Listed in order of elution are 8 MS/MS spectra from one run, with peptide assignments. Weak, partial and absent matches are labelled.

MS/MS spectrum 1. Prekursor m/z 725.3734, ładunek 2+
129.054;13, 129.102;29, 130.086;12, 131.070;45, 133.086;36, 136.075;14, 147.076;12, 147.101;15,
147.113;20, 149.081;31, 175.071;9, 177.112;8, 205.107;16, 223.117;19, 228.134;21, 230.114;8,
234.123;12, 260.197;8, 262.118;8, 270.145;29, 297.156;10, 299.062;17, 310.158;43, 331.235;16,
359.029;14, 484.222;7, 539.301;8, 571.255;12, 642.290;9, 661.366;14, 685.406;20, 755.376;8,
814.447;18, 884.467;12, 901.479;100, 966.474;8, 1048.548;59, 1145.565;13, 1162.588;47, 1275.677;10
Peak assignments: 147.113: y1; 260.197: y2; 331.235: y3; 685.406: y4; 814.447: y5; 901.479: y6; 1048.548: y7; 1162.588: y8; 1275.677: y9; 175.071: b2; 129.102: y1-H2O; 130.086: y1-NH3; 1145.565: y8-NH3; 270.145: b3-H2O; 147.076: a2; 228.134: internal LN; 234.123: internal NF-CO; 262.118: internal NF; 484.222: internal EK(bio); 539.301: internal K(bio)AI; 571.255: internal SEK(bio); 642.290: internal SEK(bio)A
Top hit: SSLNFSEK(bio)AIK
Chance of being right: 0.90

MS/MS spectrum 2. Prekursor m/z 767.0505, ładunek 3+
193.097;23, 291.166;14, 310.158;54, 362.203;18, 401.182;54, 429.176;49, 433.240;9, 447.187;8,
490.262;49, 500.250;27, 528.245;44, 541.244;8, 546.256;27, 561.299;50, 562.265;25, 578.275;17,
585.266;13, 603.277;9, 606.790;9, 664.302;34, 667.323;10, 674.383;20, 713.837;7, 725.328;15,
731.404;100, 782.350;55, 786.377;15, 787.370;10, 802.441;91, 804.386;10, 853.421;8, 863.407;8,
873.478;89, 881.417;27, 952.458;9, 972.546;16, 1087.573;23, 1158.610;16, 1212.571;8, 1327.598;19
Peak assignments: 1212.571: y8; 606.790: y8^2; 1327.598: y9; 664.302: y9^2; 713.837: y10^2
Top hit: ALFVHGFTVDEKGYK(bio)M(ox)SK
Chance of being right: 0.15
Alternative assignments: ALFVHGFTVDEK(bio)GYKM(ox)SK [0.10]; ALFVHGFTVDEKGYKM(ox)SK(bio) [0.05]
The peaks do not settle the modification site.

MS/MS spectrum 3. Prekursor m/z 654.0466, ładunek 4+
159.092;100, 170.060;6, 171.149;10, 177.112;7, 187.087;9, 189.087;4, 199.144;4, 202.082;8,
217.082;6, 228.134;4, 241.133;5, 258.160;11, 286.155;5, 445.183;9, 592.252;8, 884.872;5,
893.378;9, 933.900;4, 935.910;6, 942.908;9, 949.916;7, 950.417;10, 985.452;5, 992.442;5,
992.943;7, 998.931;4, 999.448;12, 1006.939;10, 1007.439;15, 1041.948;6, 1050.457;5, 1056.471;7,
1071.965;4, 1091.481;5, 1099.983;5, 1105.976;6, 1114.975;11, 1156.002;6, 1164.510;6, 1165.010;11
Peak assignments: -
Top hit: not identified

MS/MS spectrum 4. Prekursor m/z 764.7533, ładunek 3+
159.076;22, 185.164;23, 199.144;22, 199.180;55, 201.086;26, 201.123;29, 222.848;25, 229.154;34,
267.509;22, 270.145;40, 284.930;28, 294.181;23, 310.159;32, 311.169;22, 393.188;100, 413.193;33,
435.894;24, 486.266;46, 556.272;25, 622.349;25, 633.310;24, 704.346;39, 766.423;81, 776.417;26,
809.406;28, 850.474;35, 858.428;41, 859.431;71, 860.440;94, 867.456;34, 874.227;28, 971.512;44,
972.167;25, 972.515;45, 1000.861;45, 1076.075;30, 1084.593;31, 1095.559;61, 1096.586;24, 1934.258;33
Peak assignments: 294.181: y2; 622.349: y5; 867.456: y8; 1095.559: y10; 159.076: b2; 486.266: b5; 858.428: b9; 971.512: b10; 1084.593: b11; 556.272: b6-NH3; 776.417: b16-H2O^2; 972.515: b10+i
Top hit: SAK(cam)AASGDLIIIDLGSTLTNFK
Chance of being right: 0.25
Alternative assignments: (cam)-SAKAASGDLIIIDLGSTLTNFK [0.10]
The peaks do not settle the modification site.

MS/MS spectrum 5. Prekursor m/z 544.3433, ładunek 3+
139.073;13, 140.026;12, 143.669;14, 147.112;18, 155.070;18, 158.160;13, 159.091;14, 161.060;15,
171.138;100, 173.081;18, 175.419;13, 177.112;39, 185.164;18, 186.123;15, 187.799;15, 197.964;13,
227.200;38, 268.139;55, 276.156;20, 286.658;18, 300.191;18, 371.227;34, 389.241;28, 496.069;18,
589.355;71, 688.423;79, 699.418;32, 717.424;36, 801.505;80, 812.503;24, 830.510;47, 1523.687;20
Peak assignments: 147.112: y1; 276.156: y2; 389.241: y3; 589.355: y5; 688.423: y6; 801.505: y7; 186.123: b1; 717.424: b6; 830.510: b7; 371.227: y3-H2O; 699.418: b6-H2O; 812.503: b7-H2O; 300.191: internal LVS
Top hit: (cam)-KLFIGTILVSLIEK
Chance of being right: 0.55
Alternative assignments: K(cam)LFIGTILVSLIEK [0.20]
The peaks do not settle the modification site.

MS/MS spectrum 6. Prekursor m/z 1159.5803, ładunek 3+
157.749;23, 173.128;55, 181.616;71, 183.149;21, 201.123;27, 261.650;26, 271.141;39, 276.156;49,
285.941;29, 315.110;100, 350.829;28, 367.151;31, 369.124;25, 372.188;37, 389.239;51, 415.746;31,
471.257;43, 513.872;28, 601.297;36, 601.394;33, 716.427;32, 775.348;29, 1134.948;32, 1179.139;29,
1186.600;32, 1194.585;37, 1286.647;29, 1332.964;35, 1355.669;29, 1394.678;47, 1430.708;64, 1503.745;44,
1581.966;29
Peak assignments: 276.156: y2; 389.239: y3; 601.394: y5; 716.427: y6; 1194.585: y20^2; 1286.647: y22^2; 1394.678: y24^2; 1503.745: y26^2; 201.123: b2; 372.188: b4; 471.257: b5; 601.297: b6-NH3; 173.128: a2; 271.141: internal VGN
Top hit: TVGNVFATDAILATIMC(cam)STRSN(deam)YSWDIVIEK
Chance of being right: 0.90

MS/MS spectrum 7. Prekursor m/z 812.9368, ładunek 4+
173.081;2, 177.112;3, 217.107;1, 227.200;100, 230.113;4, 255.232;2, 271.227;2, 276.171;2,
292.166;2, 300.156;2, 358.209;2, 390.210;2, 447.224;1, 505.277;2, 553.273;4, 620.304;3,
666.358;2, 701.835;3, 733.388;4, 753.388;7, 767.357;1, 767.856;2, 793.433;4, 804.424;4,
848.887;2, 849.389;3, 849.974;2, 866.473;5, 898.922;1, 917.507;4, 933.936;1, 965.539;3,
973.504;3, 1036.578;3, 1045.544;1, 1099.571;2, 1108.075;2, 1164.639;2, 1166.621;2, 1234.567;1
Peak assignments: 230.113: y2; 358.209: y3; 505.277: y4; 620.304: y5; 733.388: y6; 804.424: y7; 917.507: y8; 292.166: b2; 793.433: b14^2; 849.974: b15^2; 973.504: b17^2; 1166.621: b21^2; 1108.075: b20-H2O^2; 300.156: internal AID; 447.224: internal AIDF
Top hit: YKPNLSEEKAIQLAISC(cam)LSSVLAIDFKPN
Chance of being right: 0.90

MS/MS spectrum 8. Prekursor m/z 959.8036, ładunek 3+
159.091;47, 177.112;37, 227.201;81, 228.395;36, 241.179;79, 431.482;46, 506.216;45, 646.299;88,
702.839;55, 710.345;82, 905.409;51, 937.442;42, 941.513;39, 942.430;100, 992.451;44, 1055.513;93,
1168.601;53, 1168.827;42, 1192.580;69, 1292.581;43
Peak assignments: 710.345: y7; 942.430: y9; 1055.513: y10; 1168.601: y11; 905.409: b8; 646.299: b12^2; 702.839: b13^2
Top hit: VHEQDAPQISDAIMTALLTMFNSSAGK picked at isotope +2
Chance of being right: 0.90

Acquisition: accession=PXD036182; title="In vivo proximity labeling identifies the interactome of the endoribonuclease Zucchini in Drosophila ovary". The specimen is from Drosophila melanogaster. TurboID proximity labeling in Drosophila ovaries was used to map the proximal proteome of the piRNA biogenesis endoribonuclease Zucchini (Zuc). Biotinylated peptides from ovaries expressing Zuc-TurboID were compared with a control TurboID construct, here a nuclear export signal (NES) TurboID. The proteins had been digested by trypsin. Fragmentation was carried out by HCD, with Orbitrap Eclipse as the instrument.